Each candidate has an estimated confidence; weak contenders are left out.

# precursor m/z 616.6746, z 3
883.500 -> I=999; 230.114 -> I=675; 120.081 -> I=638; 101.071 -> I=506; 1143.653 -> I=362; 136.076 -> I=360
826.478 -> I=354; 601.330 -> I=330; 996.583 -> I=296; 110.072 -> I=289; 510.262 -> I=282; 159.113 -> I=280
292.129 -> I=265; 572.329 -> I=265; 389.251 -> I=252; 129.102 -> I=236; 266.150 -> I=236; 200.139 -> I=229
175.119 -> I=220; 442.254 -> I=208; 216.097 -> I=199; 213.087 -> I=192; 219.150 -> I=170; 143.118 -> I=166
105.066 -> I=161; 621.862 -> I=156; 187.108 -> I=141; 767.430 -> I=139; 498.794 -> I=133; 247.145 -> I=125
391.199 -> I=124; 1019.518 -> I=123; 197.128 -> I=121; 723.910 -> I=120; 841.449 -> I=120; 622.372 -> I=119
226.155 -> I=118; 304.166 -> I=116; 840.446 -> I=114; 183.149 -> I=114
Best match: VSQSGFVFIGPKPDTIR
Match confidence: almost certain
Alternatives: none
PTMs: none; Chemical formula: C85H134N22O24; Theoretical neutral mass: 1846.9941 Da; Precursor error: +4.2 ppm; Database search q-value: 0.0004; Stretches of unproven order: V1-S2, G5-F6, P11-K12, P13-D14, T15-I16
Assigned peaks:
101.071 → Imm-Q
120.081 → Imm-F
159.113 → a2+
175.119 → y1+
187.108 → b2+
213.087 → int(PD)
216.097 → int(SQ)
219.150 → int(FV-CO)
226.155 → int(PK)
247.145 → int(FV)
292.129 → int(SGF)
304.166 → int(GFV)
389.251 → y3+
391.199 → int(SGFV)
442.254 → y8++
498.794 → y9++
572.329 → y10++
601.330 → y5+
621.862 → y11++
723.910 → y13++
767.430 → y14++
826.478 → y7+
883.500 → y8+
996.583 → y9+
1143.653 → y10+

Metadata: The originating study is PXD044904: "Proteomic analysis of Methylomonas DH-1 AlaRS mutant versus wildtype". Source species: Methylomonas sp. Enzyme: trypsin. Fragmentation: HCD; instrument: Q Exactive Plus.